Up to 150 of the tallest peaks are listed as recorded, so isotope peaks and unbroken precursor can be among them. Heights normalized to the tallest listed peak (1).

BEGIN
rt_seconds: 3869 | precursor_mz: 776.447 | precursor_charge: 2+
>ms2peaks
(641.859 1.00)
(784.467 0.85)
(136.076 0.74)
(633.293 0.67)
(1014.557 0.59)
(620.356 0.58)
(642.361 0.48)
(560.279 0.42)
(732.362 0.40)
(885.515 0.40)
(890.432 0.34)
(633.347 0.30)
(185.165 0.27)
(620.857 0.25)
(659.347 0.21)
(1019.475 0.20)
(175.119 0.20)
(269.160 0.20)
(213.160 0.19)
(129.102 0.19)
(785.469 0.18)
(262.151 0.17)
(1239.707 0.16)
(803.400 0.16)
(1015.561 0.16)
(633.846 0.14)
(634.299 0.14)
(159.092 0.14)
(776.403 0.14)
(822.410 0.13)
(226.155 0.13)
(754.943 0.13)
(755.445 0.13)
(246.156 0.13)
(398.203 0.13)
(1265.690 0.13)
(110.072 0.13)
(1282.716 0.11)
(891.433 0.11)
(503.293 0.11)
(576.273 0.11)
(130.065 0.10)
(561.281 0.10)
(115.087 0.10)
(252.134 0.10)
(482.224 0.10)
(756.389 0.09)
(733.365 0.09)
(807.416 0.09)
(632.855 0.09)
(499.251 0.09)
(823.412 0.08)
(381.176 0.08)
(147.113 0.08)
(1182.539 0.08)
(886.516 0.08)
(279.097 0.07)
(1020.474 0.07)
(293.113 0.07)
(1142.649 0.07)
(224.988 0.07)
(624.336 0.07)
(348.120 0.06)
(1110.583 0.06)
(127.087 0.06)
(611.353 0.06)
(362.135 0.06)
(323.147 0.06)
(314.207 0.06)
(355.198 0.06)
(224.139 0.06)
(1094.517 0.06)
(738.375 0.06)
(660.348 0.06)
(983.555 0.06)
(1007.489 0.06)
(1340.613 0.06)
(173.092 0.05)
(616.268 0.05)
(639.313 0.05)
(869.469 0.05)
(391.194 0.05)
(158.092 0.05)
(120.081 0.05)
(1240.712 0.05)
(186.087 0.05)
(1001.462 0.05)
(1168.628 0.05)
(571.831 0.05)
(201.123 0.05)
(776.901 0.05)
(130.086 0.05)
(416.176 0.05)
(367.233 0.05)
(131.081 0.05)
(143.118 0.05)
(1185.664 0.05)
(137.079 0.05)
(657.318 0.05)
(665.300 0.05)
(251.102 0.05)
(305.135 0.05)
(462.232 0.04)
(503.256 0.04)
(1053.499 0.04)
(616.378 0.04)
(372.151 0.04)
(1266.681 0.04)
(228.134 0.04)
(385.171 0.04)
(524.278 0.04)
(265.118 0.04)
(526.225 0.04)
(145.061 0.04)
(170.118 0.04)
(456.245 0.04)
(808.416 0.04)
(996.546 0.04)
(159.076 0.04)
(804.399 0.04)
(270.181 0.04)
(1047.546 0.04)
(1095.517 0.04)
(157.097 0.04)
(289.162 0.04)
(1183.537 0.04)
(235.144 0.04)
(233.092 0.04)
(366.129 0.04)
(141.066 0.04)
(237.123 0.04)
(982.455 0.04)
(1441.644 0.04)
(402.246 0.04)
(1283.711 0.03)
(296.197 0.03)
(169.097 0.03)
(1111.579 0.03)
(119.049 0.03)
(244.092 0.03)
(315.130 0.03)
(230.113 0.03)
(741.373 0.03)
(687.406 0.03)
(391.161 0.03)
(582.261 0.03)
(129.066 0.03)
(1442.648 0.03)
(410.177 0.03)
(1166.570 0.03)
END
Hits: {"VGIPK[Carbamyl]ETPALTINR": "90%"}
Chemical formula: C68H118N20O21; Calculated mass: 1550.8780 Da; Backbone bonds with an ion: 11 of 13; Protein: 3-ketoacyl-CoA thiolase, mitochondrial (ACAA2, P42765); Protein positions: 77-90; Measured neutral mass: 1550.879 Da; Residues whose order the peaks leave open: V1-G2, P8-A9
Peak assignments:
641.859	y11++
784.467	y7
1014.557	y9
642.361	y11++ 13C
885.515	y8
633.347	y11-NH3++
175.119	y1
129.102	a2
785.469	y7 13C
1015.561	y9 13C
633.846	y11-NH3++ 13C
398.203	int. PK[Carbamyl]E
1265.690	y11-NH3
1282.716	y11
503.293	y4
632.855	y11-H2O++
499.251	int. PK[Carbamyl]ET
886.516	y8 13C
158.092	y1-NH3
1168.628	y10-NH3
367.233	b4
1185.664	y10
616.378	y5
996.546	y9-H2O
270.181	b3
157.097	b2
289.162	y2
402.246	y3
1283.711	y11 13C

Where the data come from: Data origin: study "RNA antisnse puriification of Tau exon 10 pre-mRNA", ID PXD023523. Organism: Homo sapiens. Recorded for this sample: strain: SH-SY5Y; material: cells; genotype: stably expressing Tau minigene; treatment: GAPDH mRNA probe pull-down (control); extract: RNA antisense purification after UV crosslinking. For digestion, trypsin was used. Fragmentation was carried out by HCD, with Q Exactive HF as the instrument.